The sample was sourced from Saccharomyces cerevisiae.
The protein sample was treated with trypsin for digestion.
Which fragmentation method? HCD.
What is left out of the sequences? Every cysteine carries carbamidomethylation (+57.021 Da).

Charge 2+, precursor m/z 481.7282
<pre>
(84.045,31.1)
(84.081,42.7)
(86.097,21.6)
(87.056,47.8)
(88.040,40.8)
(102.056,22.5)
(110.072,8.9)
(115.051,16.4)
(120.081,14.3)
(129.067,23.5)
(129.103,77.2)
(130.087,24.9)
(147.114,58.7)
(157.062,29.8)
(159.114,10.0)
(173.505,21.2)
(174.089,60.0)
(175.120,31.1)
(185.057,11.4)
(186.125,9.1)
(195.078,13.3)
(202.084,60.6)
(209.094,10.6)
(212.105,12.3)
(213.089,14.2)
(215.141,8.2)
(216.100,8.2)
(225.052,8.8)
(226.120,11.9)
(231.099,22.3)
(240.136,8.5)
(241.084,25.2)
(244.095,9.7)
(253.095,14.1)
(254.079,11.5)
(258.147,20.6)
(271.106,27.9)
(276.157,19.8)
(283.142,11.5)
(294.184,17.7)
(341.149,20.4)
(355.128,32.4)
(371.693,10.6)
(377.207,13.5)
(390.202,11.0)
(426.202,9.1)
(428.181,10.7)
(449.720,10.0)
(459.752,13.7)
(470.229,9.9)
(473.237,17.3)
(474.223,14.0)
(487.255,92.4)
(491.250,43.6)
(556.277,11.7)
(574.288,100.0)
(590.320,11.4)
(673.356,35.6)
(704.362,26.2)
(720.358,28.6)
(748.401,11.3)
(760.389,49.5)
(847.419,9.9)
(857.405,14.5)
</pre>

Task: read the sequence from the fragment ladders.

The precursor ion at m/z 481.7282 carries charge 2+, so its neutral mass is 961.442 Da.

y series from the C-terminal end, starting value H2O + H+ (19.018):
y1 147.114: +128.096 = K
y2 276.157: +129.043 = E
y3 377.207: +101.050 = T
y4 491.250: +114.043 = N
y5 590.320: +99.070 = V
y6 704.362: +114.042 = N
Subtracting the last y ion from MH+: 258.09 = possibly E + E

Sequence with mass gaps: <258.09>NVNTEK.

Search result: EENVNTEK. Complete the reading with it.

258.09 = EE (calculated 258.085)
Its calculated mass is 961.435 Da, and the precursor gives 961.442.

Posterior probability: 99%
Assigned peaks: 84.045 immonium E-H2O; 84.081 immonium K-NH3; 87.056 immonium N; 102.056 a1; 129.103 y1-H2O; 130.087 y1-NH3; 147.114 y1; 231.099 a2; 241.084 b2-H2O; 258.147 y2-H2O; 276.157 y2; 355.128 b3-H2O; 377.207 y3; 473.237 y4-H2O; 474.223 y4-NH3; 491.250 y4; 590.320 y5; 704.362 y6